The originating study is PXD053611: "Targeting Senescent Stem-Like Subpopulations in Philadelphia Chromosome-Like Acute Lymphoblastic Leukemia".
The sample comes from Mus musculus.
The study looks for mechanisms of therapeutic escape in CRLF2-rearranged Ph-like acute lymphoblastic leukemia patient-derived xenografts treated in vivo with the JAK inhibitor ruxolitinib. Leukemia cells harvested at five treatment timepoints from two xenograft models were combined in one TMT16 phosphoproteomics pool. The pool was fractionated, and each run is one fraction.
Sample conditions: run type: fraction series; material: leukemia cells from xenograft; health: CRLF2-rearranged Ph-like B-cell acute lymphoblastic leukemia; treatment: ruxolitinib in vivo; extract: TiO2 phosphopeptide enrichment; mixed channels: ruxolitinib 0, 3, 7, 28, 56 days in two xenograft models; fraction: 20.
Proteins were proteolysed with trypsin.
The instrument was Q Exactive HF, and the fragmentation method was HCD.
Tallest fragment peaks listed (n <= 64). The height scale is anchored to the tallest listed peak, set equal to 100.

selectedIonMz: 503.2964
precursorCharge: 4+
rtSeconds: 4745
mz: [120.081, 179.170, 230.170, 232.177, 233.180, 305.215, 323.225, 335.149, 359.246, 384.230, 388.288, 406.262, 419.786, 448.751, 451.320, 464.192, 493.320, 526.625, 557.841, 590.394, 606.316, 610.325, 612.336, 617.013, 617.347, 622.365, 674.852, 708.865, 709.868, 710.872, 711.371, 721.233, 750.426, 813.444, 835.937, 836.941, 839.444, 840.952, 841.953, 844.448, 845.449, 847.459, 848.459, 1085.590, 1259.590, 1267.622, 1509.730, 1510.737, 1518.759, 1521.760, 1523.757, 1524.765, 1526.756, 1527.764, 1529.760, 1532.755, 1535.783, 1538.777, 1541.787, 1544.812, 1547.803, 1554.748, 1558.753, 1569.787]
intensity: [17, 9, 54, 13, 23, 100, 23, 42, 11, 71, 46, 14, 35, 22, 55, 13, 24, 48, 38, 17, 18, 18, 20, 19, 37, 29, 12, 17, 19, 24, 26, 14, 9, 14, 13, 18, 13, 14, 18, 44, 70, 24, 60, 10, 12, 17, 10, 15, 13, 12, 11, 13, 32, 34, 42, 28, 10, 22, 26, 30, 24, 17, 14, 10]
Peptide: [TMTpro]-TK[TMTpro]FEEC[Carbamidomethyl]RK[TMTpro]
ID confidence: very high, 99%
Modified residues: a TMTpro tag on the N-terminus, a TMTpro tag on K2, carbamidomethylation on C6 and a TMTpro tag on K8 | Chemical formula: C70[13C]21H151N17[15N]6O24S | Monoisotopic mass: 2009.1550 Da | Bonds covered: 6 of 7 | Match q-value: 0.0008 | Order not fixed by the main ion series: C6-R7
What each peak is:
- 305.22: cleaved tag
- 384.23: y3++
- 451.32: y1
- 557.84: b4++
- 419.79: b2++
- 622.37: b5++
- 493.32: b3++
- 448.75: y4++
- 590.39: y2-NH3
- 120.08: immonium F
- 406.26: b1
- 750.43: y3-NH3